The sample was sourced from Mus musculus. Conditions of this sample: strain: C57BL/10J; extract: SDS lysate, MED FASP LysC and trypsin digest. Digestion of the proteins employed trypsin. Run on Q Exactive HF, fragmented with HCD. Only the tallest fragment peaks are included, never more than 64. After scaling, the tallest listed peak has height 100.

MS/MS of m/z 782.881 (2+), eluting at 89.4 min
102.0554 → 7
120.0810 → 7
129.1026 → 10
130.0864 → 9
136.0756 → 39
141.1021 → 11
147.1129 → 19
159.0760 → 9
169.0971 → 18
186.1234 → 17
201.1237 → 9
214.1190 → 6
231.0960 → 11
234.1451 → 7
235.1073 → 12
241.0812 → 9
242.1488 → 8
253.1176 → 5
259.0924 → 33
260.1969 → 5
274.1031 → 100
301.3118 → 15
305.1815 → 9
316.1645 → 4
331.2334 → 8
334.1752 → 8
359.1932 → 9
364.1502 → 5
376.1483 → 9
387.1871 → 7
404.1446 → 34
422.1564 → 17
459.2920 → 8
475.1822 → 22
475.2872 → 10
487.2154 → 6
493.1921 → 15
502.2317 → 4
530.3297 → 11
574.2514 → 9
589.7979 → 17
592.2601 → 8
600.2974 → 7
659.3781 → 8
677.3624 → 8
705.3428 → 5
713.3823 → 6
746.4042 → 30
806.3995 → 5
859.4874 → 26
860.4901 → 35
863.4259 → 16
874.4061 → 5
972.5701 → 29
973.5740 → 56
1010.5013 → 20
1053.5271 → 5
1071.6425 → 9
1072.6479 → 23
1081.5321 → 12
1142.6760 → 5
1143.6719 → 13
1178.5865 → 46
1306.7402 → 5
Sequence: TGDLPAFGECVGIASK
Confidence: probable
Mods: none
Chemical formula: C68H109N17O23S
Calculated mass: 1563.7603 Da
Intensity explained: 36%
Bonds covered: 12 of 15
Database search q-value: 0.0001
From protein: Talin-2 (Tln2, Q71LX4)
Protein positions: 1419-1434
Organism: Mus musculus
Neutral mass: 1563.747 Da
Peak annotations: 102.0554 = immonium E, 120.0810 = immonium F, 129.1026 = y1-H2O, 130.0864 = y1-NH3, 147.1129 = y1, 159.0760 = b2, 234.1451 = y2, 242.1488 = int. GIA, 274.1031 = b3, 305.1815 = y3, 316.1645 = int. PAF, 359.1932 = a4, 387.1871 = b4, 475.2872 = y5, 502.2317 = int. PAFGE, 589.7979 = y12++, 677.3624 = y7, 806.3995 = y8, 863.4259 = y9, 1010.5013 = y10, 1081.5321 = y11, 1178.5865 = y12